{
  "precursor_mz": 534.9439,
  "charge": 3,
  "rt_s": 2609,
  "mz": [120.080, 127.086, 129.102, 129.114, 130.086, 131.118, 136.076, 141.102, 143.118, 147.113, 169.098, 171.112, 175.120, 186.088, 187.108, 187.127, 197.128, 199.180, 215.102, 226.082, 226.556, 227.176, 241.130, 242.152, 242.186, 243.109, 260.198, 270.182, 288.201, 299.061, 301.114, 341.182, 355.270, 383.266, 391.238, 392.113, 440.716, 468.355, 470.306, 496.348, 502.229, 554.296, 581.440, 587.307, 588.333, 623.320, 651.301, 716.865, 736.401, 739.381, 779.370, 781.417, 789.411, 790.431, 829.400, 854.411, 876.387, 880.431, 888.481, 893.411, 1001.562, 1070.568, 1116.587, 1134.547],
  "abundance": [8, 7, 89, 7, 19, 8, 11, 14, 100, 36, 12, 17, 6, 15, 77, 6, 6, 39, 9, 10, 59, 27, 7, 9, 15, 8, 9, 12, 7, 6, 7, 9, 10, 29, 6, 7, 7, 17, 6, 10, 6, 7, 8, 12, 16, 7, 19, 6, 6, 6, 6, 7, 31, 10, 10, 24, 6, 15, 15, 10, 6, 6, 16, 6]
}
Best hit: GIGGAMDLVSNPDKTK
Estimated probability: 90%
Modifications: none; Calculated mass: 1601.8083 Da; Share of listed intensity explained: 37%; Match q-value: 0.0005; Neutral mass: 1601.810 Da; Residues the ladder does not order: G1-I2, G3-M6, S10-N11, P12-T15
Peak assignments: [(129.102, "y1-18"), (130.086, "y1-17"), (143.118, "a2"), (147.113, "y1"), (171.112, "b2"), (186.088, "GGA internal"), (341.182, "PDK internal"), (588.333, "y5"), (716.865, "y14^2"), (789.411, "y7"), (888.481, "y8"), (1001.562, "y9"), (1116.587, "y10")]
Probably mixed in: DVDNAYMIK (2+, m/z 534.75): b2 215.102, y2 260.198, y3 391.238, y4 554.296, y6 739.381, y7 854.411

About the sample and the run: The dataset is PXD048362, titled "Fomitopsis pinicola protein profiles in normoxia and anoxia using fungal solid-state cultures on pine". The sample analysed here came from Fomitopsis pinicola. The enzyme used for digestion was trypsin. Note that the instrument was Orbitrap Exploris 480.